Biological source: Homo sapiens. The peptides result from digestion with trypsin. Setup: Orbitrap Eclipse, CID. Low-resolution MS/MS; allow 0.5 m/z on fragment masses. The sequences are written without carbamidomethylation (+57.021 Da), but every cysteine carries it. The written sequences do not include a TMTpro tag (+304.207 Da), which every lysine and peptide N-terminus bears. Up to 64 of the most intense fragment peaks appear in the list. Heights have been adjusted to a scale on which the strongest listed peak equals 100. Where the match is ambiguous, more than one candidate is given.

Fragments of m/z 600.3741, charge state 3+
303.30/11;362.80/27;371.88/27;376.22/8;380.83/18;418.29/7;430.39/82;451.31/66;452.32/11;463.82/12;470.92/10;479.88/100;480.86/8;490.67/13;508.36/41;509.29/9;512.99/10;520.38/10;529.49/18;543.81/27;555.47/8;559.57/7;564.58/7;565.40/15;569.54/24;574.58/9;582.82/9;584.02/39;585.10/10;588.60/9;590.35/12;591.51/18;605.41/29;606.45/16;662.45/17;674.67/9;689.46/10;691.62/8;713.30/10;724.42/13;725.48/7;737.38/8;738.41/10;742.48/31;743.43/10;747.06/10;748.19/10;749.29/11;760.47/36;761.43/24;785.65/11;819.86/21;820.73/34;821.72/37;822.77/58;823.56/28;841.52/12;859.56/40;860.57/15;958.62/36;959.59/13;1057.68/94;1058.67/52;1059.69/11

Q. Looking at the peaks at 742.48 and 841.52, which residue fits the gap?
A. With a residue mass of 99.07, valine (V) matches the gap of 99.04.

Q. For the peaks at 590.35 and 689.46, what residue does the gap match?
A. The residue mass of valine (V) is 99.07, which matches the gap of 99.11.

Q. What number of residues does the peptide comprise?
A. It has 12 residues.

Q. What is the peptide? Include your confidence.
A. LGDVAVVVHPGK, confident, 99%

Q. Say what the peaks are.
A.
303.30	y3^2
418.29	b1
430.39	b6^2
451.31	y1
452.32	y1 M+1
470.92	y6^2 or b7-18^2
479.88	b7^2
508.36	y2
509.29	y2 M+1
520.38	y7^2 or b8-18^2
529.49	b8^2
590.35	b3
605.41	y3
689.46	b4
691.62	y11^2
724.42	y4-18
742.48	y4
743.43	y4 M+1
760.47	b5
841.52	y5
859.56	b6
860.57	b6 M+1
958.62	b7
959.59	b7 M+1
1057.68	b8
1058.67	b8 M+1

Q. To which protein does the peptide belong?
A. Dihydropyrimidinase-related protein 5 (DPYSL5, Q9BPU6), residues 493 to 504.

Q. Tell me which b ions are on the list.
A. b1, b3, b4, b5, b6, b7 and b8.

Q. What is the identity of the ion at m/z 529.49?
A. The peak at m/z 529.49 is assigned to b8^2, which represents the first 8 residues (LGDVAVVV), charge 2+.